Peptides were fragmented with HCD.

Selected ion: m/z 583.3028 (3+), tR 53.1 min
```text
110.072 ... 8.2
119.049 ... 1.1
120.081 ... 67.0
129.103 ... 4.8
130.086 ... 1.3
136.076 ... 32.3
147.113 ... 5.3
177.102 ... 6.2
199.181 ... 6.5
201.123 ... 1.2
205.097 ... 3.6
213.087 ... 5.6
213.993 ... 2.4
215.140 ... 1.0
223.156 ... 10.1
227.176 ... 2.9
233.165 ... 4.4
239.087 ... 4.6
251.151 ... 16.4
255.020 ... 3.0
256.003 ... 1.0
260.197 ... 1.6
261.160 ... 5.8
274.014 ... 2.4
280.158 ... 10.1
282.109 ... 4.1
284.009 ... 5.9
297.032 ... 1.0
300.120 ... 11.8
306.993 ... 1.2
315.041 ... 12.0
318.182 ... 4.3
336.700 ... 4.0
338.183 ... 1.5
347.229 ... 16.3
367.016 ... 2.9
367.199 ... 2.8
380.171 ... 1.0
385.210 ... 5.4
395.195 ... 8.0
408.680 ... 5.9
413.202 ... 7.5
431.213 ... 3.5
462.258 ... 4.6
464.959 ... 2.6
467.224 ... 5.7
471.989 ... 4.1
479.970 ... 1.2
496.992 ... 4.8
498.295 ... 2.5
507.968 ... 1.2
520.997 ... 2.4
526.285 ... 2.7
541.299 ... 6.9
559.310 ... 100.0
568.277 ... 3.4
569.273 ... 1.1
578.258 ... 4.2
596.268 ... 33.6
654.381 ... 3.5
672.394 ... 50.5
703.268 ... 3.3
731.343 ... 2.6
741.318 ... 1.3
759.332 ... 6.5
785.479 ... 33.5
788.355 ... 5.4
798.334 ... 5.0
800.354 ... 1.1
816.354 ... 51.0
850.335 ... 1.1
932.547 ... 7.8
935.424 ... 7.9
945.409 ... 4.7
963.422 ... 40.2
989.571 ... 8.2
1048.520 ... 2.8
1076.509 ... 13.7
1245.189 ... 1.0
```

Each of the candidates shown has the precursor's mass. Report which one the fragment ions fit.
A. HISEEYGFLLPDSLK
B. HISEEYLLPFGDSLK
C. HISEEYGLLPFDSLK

HISEEYGFLLPDSLK, candidate A. Count the b and y ions that match: 21 for A, 11 for B and 14 for C.

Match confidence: 99%
Fragment matches: 110.072 [imm. H]; 120.081 [imm. F]; 129.103 [y1-H2O]; 130.086 [y1-NH3]; 136.076 [imm. Y]; 147.113 [y1]; 177.102 [int. GF-CO]; 199.181 [int. LL-CO]; 201.123 [int. IS]; 205.097 [int. GF]; 213.087 [int. PD]; 223.156 [a2]; 227.176 [int. LL]; 233.165 [int. FL-CO]; 251.151 [b2]; 260.197 [y2]; 261.160 [int. FL]; 280.158 [y5²⁺]; 282.109 [int. PDS-H2O]; 300.120 [int. PDS]; 318.182 [int. GFL]; 336.700 [y6²⁺]; 338.183 [b3]; 347.229 [y3]; 380.171 [b6²⁺]; 408.680 [b7²⁺]; 413.202 [int. LPDS]; 462.258 [y4]; 467.224 [b4]; 541.299 [y5-H2O]; 559.310 [y5]; 568.277 [a5]; 578.258 [b5-H2O]; 596.268 [b5]; 654.381 [y6-H2O]; 672.394 [y6]; 741.318 [b6-H2O]; 759.332 [b6]; 785.479 [y7]; 788.355 [a7]; 816.354 [b7]; 932.547 [y8]; 935.424 [a8]; 945.409 [b8-H2O]; 963.422 [b8]; 989.571 [y9]; 1076.509 [b9]